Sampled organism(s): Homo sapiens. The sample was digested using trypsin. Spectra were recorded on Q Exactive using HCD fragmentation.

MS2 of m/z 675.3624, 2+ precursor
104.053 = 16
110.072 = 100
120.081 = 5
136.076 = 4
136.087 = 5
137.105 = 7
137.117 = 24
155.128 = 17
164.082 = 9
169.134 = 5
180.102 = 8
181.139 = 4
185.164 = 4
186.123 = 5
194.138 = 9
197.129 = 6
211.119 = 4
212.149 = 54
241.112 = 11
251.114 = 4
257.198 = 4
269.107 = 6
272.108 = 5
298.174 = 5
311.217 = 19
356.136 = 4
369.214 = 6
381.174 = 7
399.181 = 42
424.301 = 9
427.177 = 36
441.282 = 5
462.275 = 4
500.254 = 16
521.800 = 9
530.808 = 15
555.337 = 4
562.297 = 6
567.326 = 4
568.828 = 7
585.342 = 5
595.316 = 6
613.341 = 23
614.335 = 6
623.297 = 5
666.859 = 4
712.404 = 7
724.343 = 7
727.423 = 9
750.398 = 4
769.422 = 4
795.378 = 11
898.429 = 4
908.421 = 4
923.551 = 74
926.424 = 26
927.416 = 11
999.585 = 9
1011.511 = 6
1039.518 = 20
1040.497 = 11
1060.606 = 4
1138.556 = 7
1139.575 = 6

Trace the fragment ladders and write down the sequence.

The neutral mass calculated from the precursor m/z 675.3624 and charge 2+ is 1348.710 Da.

The y ions, taken from the C-terminus, build up from water plus a proton (19.018):
y1 155.128: +136.110 = K(+8.01)
y2 212.149: +57.021 = G
y3 311.217: +99.068 = V
y4 424.301: +113.084 = L/I
y5 555.337: +131.036 = M
y7 727.423: +172.086 = a gap (could be A + T, in either order)
y9 923.551: +196.128 = a gap (could be P + V, in either order)
y10 1060.606: +137.055 = H
Subtract the last y ion from the whole peptide (MH+): 289.11 = residues not identified by this step

b-ion series, N-terminus onward, starting at 1.007 (a proton):
b ion 427.177: +426.170 = residues not identified by this step
b ion 623.297: +196.120 = a gap (could be P + V, in either order)
b ion 724.343: +101.046 = T
b ion 795.378: +71.035 = A
b ion 926.424: +131.046 = M
b ion 1039.518: +113.094 = L/I
Step from the last b ion to MH+ less water: 292.19 = residues not identified by this step

Sequence with mass gaps: <289.11>H<196.120>TAMLVGK[Label:13C(6)15N(2)]. Any L could be I.

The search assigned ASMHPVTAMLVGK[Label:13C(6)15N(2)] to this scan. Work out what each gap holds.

289.11 Da is ASM, whose residues add up to 289.110.
196.120 Da is PV, whose residues add up to 196.121.
Peptide mass: 1348.709 Da (calculated).

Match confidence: high
Assigned peaks: {"Imm-H": 110.072, "y9": 923.551, "y2": 212.149, "a4": 399.181, "b4": 427.177, "b9": 926.424, "y1-H2O": 137.117, "internal-PVTAML": 613.341, "b10": 1039.518, "y3": 311.217, "y1": 155.128, "internal-PVTAM": 500.254, "Imm-M": 104.053, "y10++": 530.808, "b8": 795.378, "internal-MH-CO": 241.112, "y10-H2O++": 521.800, "y2-H2O": 194.138, "y4": 424.301, "y7": 727.423, "b11": 1138.556, "b7": 724.343, "internal-PVTA": 369.214, "internal-MH": 269.107, "internal-PV": 197.129, "a10": 1011.511, "internal-PV-CO": 169.134, "internal-PVT": 298.174, "b3-H2O": 272.108, "b6": 623.297, "b9-H2O": 908.421, "a9": 898.429, "y5": 555.337, "y9++": 462.275, "precursor-NH3++": 666.859, "internal-SMH": 356.136, "y10": 1060.606}